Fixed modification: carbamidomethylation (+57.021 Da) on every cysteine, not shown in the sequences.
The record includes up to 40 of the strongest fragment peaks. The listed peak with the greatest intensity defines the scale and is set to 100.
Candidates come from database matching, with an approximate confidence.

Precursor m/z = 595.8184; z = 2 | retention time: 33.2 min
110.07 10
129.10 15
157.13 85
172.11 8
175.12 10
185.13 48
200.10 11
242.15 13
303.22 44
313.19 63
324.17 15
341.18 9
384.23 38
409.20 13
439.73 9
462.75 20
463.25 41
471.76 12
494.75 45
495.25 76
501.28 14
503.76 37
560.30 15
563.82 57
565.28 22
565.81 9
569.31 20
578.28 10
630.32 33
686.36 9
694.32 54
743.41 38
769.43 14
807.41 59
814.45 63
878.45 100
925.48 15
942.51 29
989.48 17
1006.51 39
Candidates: {"ALQALEM[Oxidation]DRK": "99%"}
Modified residues: oxidation on M7
Molecular formula: C49H87N15O17S
Monoisotopic mass: 1189.6125 Da
Protein's organism: Homo sapiens
Residues the ladder does not order: M7-D8, R9-K10
Interpreted peaks: 129.10 [y1-H2O], 157.13 [a2], 172.11 [internal QA-CO], 185.13 [b2], 200.10 [internal QA], 242.15 [internal LQ], 303.22 [y2], 313.19 [b3], 384.23 [b4], 439.73 [y7++], 471.76 [y8-CH4SO++], 494.75 [y8-H2O++], 495.25 [y8-NH3++], 501.28 [y4-CH4SO], 503.76 [y8++], 560.30 [y9++], 563.82 [prec-CH4SO++], 565.28 [y4], 630.32 [y5-CH4SO], 694.32 [y5], 743.41 [y6-CH4SO], 807.41 [y6], 814.45 [y7-CH4SO], 878.45 [y7], 942.51 [y8-CH4SO], 989.48 [y8-NH3], 1006.51 [y8]

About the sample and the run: Sample organism: Homo sapiens. Fragmentation = HCD.